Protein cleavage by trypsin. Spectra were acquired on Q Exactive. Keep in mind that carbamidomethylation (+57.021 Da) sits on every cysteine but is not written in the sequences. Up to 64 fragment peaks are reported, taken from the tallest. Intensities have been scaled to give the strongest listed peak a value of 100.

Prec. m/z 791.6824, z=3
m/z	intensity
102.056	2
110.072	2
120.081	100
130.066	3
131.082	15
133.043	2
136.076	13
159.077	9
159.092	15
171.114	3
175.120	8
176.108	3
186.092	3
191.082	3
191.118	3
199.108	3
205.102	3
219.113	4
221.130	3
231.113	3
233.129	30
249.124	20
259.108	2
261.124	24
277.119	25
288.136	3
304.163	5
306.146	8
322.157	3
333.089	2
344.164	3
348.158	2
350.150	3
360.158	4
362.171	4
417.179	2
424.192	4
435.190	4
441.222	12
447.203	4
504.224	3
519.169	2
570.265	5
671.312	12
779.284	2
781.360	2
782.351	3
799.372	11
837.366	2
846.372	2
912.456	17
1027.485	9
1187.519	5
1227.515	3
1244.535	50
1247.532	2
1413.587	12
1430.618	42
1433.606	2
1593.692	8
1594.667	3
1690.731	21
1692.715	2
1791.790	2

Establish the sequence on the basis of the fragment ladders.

Converting the precursor at m/z 791.6824 (3+) to neutral mass gives 2372.025 Da.

y series, read from the C-terminus, starting from water plus a proton (19.018):
y1 175.120: +156.102 = R
y2 304.163: +129.043 = E
y3 441.222: +137.059 = H
y4 570.265: +129.043 = E
y5 671.312: +101.047 = T
y6 799.372: +128.060 = Q
y7 912.456: +113.084 = L/I
y8 1027.485: +115.029 = D
y9 1187.519: +160.034 = C(+57.02)
y10 1244.535: +57.016 = G
y11 1430.618: +186.083 = W
y12 1593.692: +163.074 = Y
y13 1690.731: +97.039 = P
y14 1791.790: +101.059 = T
Delta mass, final y ion to intact peptide (MH+): 581.24 = a stretch that the mass alone does not identify

Reading from the N-terminal end, the b series starts at a proton (1.007):
b2 159.077: +158.070 = perhaps A + S, or G + T (order unknown)
b3 306.146: +147.069 = F
b4 435.190: +129.044 = E

Across the two ladders, b 435.190 to the complement of y 1791.790: 147.06 = F

So far the sequence reads (158.070 Da)FEFTPYWGCDLQTEHER, with masses in place of the unread parts. L is written for L/I.

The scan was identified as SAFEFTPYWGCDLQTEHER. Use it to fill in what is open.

SA accounts for the 158.070 gap (calc. 158.069).
The peptide's calculated mass is 2372.017 Da.

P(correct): 99%
Ions assigned: 102.056: E immonium | 110.072: H immonium | 120.081: F immonium | 131.082: a2 | 133.043: C(cam) immonium | 136.076: Y immonium | 159.077: b2 | 159.092: W immonium | 171.114: internal-TP-CO | 175.120: y1 | 191.118: internal-AF-CO | 199.108: internal-TP | 219.113: internal-AF | 221.130: internal-FT-CO | 231.113: internal-FT-H2O | 233.129: internal-PY-CO | 249.124: internal-FT | 259.108: internal-FE-H2O | 261.124: internal-PY | 277.119: internal-FE | 288.136: b3-H2O | 304.163: y2 | 306.146: b3 | 322.157: internal-YW-CO | 333.089: internal-GCD | 344.164: internal-TPY-H2O | 348.158: internal-AFE | 350.150: internal-YW | 362.171: internal-TPY | 417.179: b4-H2O | 424.192: y3-NH3 | 435.190: b4 | 441.222: y3 | 447.203: internal-PYW | 504.224: internal-PYWG | 519.169: internal-WGCD | 570.265: y4 | 671.312: y5 | 779.284: internal-PYWGCD | 781.360: y6-H2O | 782.351: y6-NH3 | 799.372: y6 | 912.456: y7 | 1027.485: y8 | 1187.519: y9 | 1227.515: y10-NH3 | 1244.535: y10 | 1413.587: y11-NH3 | 1430.618: y11 | 1593.692: y12 | 1690.731: y13 | 1791.790: y14